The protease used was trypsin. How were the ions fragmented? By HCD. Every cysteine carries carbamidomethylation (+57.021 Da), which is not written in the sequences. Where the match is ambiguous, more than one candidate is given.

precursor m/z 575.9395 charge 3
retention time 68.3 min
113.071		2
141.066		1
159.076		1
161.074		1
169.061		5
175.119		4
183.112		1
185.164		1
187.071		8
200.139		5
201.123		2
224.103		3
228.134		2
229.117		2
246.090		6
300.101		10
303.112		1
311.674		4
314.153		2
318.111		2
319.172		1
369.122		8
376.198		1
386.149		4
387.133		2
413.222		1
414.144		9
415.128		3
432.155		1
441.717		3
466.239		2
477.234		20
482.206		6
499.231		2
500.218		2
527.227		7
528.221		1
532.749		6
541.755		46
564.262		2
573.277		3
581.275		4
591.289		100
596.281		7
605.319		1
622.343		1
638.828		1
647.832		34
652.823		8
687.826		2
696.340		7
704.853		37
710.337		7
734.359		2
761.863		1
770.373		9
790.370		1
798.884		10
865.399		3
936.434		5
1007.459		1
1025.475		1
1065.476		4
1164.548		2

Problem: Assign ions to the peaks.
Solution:
ion	m/z
a2	159.076
b2-H2O	169.061
y1	175.119
b2	187.071
internal NI-CO	200.139
internal VE-CO	201.123
internal NI	228.134
internal VE	229.117
internal MN	246.090
b3-H2O	300.101
internal GMN	303.112
y5^2	311.674
b3	318.111
y3	319.172
y6^2	376.198
b4-H2O	414.144
b4-NH3	415.128
b4	432.155
y7^2	441.717
y4	466.239
y8^2	477.234
b5-H2O	527.227
y9-H2O^2	532.749
y9^2	541.755
internal MERF	564.262
y10^2	591.289
y5-NH3	605.319
y5	622.343
y11-H2O^2	638.828
y11^2	647.832
y12-NH3^2	696.340
y12^2	704.853
y6-NH3	734.359
y13-NH3^2	761.863
y13^2	770.373
y14-NH3^2	790.370
y14^2	798.884
y7-NH3	865.399
y8-NH3	936.434
y9-NH3	1065.476
y10-NH3	1164.548

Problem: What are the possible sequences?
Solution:
1. EGMNIVEAMERFGSR	99%

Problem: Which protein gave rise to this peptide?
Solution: Peptidyl-prolyl cis-trans isomerase A (PPIA, P62937, Homo sapiens), residues 134 to 148; it is shared, with other genes numbering 1.

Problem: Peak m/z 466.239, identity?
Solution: The signal at m/z 466.239 corresponds to y4, namely the last 4 residues (FGSR), charge 1+.